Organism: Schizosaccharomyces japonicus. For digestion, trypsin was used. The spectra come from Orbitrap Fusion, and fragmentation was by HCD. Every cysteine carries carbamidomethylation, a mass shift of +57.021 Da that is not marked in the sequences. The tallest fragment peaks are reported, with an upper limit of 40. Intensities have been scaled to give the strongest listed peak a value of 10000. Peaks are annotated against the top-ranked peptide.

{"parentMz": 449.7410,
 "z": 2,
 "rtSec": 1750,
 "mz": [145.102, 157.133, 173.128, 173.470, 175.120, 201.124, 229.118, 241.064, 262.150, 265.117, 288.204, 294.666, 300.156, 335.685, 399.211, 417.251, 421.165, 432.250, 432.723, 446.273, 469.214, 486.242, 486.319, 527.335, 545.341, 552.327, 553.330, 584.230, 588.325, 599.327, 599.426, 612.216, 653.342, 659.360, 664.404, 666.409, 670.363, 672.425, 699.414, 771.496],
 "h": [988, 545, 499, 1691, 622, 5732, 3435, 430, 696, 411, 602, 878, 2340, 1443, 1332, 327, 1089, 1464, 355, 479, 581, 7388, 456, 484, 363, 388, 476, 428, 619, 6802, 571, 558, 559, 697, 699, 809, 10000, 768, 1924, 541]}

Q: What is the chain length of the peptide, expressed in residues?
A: Peptide length = 8 residues.

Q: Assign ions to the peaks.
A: y1 175.12, y2 262.15, y3 399.21, y4 486.24, y5 599.33, y6 670.36, y6^2+ 335.69, b2 229.12, b3 300.16, y4-NH3 469.21, y6-NH3 653.34, a2 201.12

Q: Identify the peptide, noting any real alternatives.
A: DLALSHSR (0.99)

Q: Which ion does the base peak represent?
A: m/z 670.363: y6, the last 6 residues (ALSHSR), charge 1+.

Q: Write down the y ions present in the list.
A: y1, y2, y3, y4, y5 and y6.

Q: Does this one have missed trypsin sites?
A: There are none.